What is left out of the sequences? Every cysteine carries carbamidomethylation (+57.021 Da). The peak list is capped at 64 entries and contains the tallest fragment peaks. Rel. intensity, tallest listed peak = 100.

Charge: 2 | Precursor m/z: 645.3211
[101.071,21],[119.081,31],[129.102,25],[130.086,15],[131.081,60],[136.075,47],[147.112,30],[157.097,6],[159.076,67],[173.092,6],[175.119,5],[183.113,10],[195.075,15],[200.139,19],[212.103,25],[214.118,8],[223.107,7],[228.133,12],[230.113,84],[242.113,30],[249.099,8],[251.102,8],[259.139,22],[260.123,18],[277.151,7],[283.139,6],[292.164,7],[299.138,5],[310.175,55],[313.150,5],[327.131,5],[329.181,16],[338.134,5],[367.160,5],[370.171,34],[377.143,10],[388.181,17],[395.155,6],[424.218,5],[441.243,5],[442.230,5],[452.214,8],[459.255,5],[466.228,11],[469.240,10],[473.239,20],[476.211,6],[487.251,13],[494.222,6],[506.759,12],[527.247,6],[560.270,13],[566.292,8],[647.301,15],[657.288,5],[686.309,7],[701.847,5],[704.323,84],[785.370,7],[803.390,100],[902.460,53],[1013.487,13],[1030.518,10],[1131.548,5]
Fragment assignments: y1 (147.112), y2 (310.175), y3 (473.239), y4 (560.270), y5 (647.301), y6 (704.323), y7 (803.390), y8 (902.460), y9 (1030.518), y10 2+ (566.292), b2 (159.076), b3 (260.123), b4 (388.181), b5 (487.251), y1-H2O (129.102), y1-NH3 (130.086), y2-H2O (292.164), y6-H2O (686.309), y9-NH3 (1013.487), y9-H2O 2+ (506.759), b3-H2O (242.113), b4-H2O (370.171), b5-H2O (469.240), a2 (131.081), a5 (459.255), internal VG (157.097), internal AT (173.092), internal QV-CO (200.139), internal TQ-H2O (212.103), internal SY-CO (223.107), internal QV (228.133), internal TQ (230.113), internal SY (251.102), internal YY-CO (299.138), internal YY (327.131), internal TQV (329.181), internal SSY (338.134), internal GSSY (395.155), immonium Q (101.071), immonium Y (136.075)
Likeliest peptide: SATQVVGSSYYK, almost certain
Elemental formula: C57H88N14O20
Error: -1.8 ppm
Share of listed intensity explained: 83%
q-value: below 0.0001
Protein: Uncharacterized protein (LOC100500267, C6T172)
Protein positions: 147-158
Organism: Glycine max
Measured neutral mass: 1288.628 Da
Residues the ladder does not order: S1-A2

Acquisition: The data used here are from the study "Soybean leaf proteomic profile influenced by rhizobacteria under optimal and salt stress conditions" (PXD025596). The sample material stems from Glycine max. Sample conditions: material: leaf; setting: growth chamber, vermiculite; time: 28 days after planting. The digest was prepared with trypsin. Run on Q Exactive HF.